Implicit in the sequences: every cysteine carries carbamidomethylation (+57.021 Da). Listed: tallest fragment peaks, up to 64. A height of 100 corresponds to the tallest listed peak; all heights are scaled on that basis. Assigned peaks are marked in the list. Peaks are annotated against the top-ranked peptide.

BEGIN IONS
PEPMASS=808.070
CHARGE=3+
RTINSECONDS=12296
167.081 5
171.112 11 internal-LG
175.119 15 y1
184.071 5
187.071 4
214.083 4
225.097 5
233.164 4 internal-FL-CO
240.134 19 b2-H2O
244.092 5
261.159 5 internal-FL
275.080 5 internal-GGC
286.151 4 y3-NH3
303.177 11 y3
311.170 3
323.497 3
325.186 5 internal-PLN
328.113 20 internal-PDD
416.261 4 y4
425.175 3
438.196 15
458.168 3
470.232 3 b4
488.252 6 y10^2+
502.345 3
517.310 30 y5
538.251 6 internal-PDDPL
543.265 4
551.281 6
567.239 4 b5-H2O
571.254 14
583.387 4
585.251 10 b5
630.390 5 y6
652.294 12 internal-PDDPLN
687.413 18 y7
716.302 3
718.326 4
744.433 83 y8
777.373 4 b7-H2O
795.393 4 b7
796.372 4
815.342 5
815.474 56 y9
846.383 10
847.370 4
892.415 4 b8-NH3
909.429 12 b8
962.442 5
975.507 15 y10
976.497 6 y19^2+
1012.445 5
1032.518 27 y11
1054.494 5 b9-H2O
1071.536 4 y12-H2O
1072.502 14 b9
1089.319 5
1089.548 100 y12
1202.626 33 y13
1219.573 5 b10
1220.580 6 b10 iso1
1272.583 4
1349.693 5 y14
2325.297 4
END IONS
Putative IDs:
  EKPDDPLNYFLGGCAGGLTLGAR with an M+1 precursor [90%]
Chemical formula: C106H165N29O34S | Theoretical neutral mass: 2420.1794 Da | Share of listed intensity explained: 81% | Backbone bonds with an ion: 17 of 22 | From protein: NADH dehydrogenase [ubiquinone] 1 alpha subcomplex subunit 11 (NDUFA11, Q86Y39) | Order not shown by the fragments: E1-D4, P6-L7, G21-A22

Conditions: Derived from Homo sapiens. Experimental condition: material: colon mucosa biopsy (sigmoid); clinical group: ulcerative colitis (non-inflamed tissue); method: nanoLC C18, Q Exactive Plus, positive DDA, label-free. Peptides were generated by digestion with trypsin. Note that fragmentation was by HCD.